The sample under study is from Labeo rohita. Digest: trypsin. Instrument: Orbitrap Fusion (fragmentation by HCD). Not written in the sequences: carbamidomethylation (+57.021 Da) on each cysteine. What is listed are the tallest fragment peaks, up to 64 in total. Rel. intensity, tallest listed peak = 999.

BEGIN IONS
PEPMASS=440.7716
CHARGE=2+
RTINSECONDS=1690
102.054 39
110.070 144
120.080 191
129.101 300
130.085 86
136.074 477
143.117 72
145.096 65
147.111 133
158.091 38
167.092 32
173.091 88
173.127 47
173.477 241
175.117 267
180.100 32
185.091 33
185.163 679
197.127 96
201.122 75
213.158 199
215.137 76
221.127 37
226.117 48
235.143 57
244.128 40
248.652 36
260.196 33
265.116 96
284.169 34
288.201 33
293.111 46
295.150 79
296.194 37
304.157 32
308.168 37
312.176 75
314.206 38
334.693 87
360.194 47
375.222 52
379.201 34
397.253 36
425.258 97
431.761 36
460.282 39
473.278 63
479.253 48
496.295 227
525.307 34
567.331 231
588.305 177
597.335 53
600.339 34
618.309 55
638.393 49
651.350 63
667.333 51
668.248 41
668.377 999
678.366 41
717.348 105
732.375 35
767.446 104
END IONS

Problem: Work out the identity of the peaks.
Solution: 175.117 is y1, 312.176 is y2, 425.258 is y3, 496.295 is y4, 248.652 is y4^2, 567.331 is y5, 284.169 is y5^2, 668.377 is y6, 334.693 is y6^2, 767.446 is y7, 213.158 is b2, 314.206 is b3, 158.091 is y1-17, 295.150 is y2-17, 651.350 is y6-17, 375.222 is y7-18^2, 296.194 is b3-18, 185.163 is a2, 431.761 is p-18^2, 145.096 is internal TA-28, 173.091 is internal TA, 173.127 is internal VT-28, 201.122 is internal VT, 226.117 is internal TAA-18, 244.128 is internal TAA, 110.070 is imm. H

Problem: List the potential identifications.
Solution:
#1 LVTAAIHR [0.99]

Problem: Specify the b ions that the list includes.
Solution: b2 and b3.